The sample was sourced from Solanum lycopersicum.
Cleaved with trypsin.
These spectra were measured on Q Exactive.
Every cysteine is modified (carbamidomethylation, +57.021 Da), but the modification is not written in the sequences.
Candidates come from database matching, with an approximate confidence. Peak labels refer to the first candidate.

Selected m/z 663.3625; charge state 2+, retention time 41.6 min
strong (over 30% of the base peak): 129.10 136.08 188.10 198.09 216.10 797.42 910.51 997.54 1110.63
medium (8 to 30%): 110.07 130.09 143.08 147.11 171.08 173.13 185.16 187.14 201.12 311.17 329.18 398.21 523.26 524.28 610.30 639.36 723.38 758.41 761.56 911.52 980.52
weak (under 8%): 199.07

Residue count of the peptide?
Its length is 12 residues.

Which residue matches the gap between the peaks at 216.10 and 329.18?
Observed 113.08, residue mass 113.08, matched to leucine or isoleucine (L/I).

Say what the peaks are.
147.11 -> y1+ +K; 639.36 -> y5+; 797.42 -> y7+ +SA; 910.51 -> y8+ +L; 997.54 -> y9+ +S; 1110.63 -> y10+ +L; 216.10 -> b2+ +NT; 329.18 -> b3+ +L; 129.10 -> y1-H2O+; 130.09 -> y1-NH3+; 980.52 -> y9-NH3+; 198.09 -> b2-H2O+; 199.07 -> b2-NH3+; 311.17 -> b3-H2O+; 398.21 -> b4-H2O+; 188.10 -> a2+; 173.13 -> LS-CO internal; 201.12 -> LS internal; 110.07 -> Imm-H

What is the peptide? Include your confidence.
* NTLSLSANHLQK: firm, 99%